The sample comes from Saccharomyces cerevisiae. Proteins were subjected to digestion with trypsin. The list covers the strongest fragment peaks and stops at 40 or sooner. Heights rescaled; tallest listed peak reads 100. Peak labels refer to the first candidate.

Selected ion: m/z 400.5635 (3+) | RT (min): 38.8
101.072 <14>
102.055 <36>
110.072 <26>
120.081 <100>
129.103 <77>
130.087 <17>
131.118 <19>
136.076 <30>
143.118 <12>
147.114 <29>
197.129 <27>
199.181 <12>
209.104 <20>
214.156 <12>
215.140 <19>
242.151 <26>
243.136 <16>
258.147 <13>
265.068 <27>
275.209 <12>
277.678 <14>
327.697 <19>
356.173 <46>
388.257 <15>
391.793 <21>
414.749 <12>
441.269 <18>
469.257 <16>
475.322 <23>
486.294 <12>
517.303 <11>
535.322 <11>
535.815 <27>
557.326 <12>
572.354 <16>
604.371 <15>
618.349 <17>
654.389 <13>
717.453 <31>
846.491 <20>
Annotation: y1 147.114, y3 388.257, y4 517.303, y5 618.349, b3 356.173, b4 469.257, y1-H2O 129.103, y1-NH3 130.087, y2-NH3 258.147, immonium Q 101.072, immonium E 102.055, immonium H 110.072, immonium F 120.081
Leading candidate: FAHILTELQK (99%)
PTMs: none
Formula: C56H90N14O15
Theoretical neutral mass: 1198.6710 Da
Error: -1.9 ppm
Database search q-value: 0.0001
Source protein: Protein SEY1 (SEY1, Q99287)
Position in protein: 644-653
Protein's organism: Saccharomyces cerevisiae
Order taken from the database: F1-H3, L8-Q9